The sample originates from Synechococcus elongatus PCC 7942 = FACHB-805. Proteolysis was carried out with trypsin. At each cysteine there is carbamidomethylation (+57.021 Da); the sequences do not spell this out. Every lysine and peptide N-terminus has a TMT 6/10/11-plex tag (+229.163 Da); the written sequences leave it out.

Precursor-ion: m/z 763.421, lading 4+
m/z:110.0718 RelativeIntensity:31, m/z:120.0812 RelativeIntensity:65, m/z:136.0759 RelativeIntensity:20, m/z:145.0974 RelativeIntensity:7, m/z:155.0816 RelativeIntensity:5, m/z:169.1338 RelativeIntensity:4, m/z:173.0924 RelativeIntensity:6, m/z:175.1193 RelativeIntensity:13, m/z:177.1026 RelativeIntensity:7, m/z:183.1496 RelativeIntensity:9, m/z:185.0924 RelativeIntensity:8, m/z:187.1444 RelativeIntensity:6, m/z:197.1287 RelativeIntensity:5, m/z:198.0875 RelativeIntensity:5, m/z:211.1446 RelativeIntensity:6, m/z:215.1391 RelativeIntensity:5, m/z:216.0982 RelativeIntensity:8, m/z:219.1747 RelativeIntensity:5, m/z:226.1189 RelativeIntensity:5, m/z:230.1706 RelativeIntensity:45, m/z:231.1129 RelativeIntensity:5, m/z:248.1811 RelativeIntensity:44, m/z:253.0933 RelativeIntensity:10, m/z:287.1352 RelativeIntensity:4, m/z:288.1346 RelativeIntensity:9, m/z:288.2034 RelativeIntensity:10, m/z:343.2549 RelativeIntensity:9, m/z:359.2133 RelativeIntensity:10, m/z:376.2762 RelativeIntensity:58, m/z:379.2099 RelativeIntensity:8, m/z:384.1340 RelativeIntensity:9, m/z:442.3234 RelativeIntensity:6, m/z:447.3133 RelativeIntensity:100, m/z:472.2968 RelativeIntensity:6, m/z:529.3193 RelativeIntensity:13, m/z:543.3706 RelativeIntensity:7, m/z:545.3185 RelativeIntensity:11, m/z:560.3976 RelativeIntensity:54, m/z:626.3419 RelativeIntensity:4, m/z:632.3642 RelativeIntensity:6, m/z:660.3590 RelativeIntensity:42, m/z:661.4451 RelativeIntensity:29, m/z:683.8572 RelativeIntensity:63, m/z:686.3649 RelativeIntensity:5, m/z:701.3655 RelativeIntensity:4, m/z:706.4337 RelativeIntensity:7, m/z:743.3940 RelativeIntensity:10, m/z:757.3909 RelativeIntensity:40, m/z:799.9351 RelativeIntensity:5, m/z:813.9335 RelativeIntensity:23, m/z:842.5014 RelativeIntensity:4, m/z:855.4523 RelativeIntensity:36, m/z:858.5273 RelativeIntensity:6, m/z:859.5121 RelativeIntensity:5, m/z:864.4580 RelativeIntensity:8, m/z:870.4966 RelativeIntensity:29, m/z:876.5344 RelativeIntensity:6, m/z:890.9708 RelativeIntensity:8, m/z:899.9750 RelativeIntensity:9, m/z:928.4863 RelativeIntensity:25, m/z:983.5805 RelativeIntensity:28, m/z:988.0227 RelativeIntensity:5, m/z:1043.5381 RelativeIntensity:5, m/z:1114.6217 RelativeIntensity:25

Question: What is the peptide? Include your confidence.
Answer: ELGMPIIMHDFLTAGFTANTTLAK
Reliability: very strong

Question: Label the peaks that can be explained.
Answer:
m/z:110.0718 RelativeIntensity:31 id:imm(H), m/z:120.0812 RelativeIntensity:65 id:imm(F), m/z:136.0759 RelativeIntensity:20 id:?, m/z:145.0974 RelativeIntensity:7 id:int TA-28, m/z:155.0816 RelativeIntensity:5 id:int TA-18, m/z:169.1338 RelativeIntensity:4 id:?, m/z:173.0924 RelativeIntensity:6 id:int TA, m/z:175.1193 RelativeIntensity:13 id:?, m/z:177.1026 RelativeIntensity:7 id:?, m/z:183.1496 RelativeIntensity:9 id:int PI-28, m/z:185.0924 RelativeIntensity:8 id:?, m/z:187.1444 RelativeIntensity:6 id:int LT-28, m/z:197.1287 RelativeIntensity:5 id:int LT-18, m/z:198.0875 RelativeIntensity:5 id:int NT-18, m/z:211.1446 RelativeIntensity:6 id:int PI, m/z:215.1391 RelativeIntensity:5 id:int LT, m/z:216.0982 RelativeIntensity:8 id:int NT, m/z:219.1747 RelativeIntensity:5 id:?, m/z:226.1189 RelativeIntensity:5 id:?, m/z:230.1706 RelativeIntensity:45 id:cleaved tag, m/z:231.1129 RelativeIntensity:5 id:?, m/z:248.1811 RelativeIntensity:44 id:?, m/z:253.0933 RelativeIntensity:10 id:int HD, m/z:287.1352 RelativeIntensity:4 id:int TAN, m/z:288.1346 RelativeIntensity:9 id:?, m/z:288.2034 RelativeIntensity:10 id:?, m/z:343.2549 RelativeIntensity:9 id:?, m/z:359.2133 RelativeIntensity:10 id:b(1), m/z:376.2762 RelativeIntensity:58 id:y(1), m/z:379.2099 RelativeIntensity:8 id:?, m/z:384.1340 RelativeIntensity:9 id:int MHD, m/z:442.3234 RelativeIntensity:6 id:?, m/z:447.3133 RelativeIntensity:100 id:y(2), m/z:472.2968 RelativeIntensity:6 id:b(2), m/z:529.3193 RelativeIntensity:13 id:b(3), m/z:543.3706 RelativeIntensity:7 id:y(3)-17, m/z:545.3185 RelativeIntensity:11 id:?, m/z:560.3976 RelativeIntensity:54 id:y(3), m/z:626.3419 RelativeIntensity:4 id:b(9)^2, m/z:632.3642 RelativeIntensity:6 id:a(4), m/z:660.3590 RelativeIntensity:42 id:b(4), m/z:661.4451 RelativeIntensity:29 id:y(4), m/z:683.8572 RelativeIntensity:63 id:b(10)^2, m/z:686.3649 RelativeIntensity:5 id:?, m/z:701.3655 RelativeIntensity:4 id:?, m/z:706.4337 RelativeIntensity:7 id:?, m/z:743.3940 RelativeIntensity:10 id:?, m/z:757.3909 RelativeIntensity:40 id:b(11)^2, m/z:799.9351 RelativeIntensity:5 id:?, m/z:813.9335 RelativeIntensity:23 id:b(12)^2, m/z:842.5014 RelativeIntensity:4 id:a(6), m/z:855.4523 RelativeIntensity:36 id:b(13)-18^2, m/z:858.5273 RelativeIntensity:6 id:y(6)-18, m/z:859.5121 RelativeIntensity:5 id:y(6)-17, m/z:864.4580 RelativeIntensity:8 id:b(13)^2, m/z:870.4966 RelativeIntensity:29 id:b(6), m/z:876.5344 RelativeIntensity:6 id:y(6), m/z:890.9708 RelativeIntensity:8 id:b(14)-18^2, m/z:899.9750 RelativeIntensity:9 id:b(14)^2, m/z:928.4863 RelativeIntensity:25 id:b(15)^2, m/z:983.5805 RelativeIntensity:28 id:b(7), m/z:988.0227 RelativeIntensity:5 id:?, m/z:1043.5381 RelativeIntensity:5 id:b(17)-18^2, m/z:1114.6217 RelativeIntensity:25 id:b(8)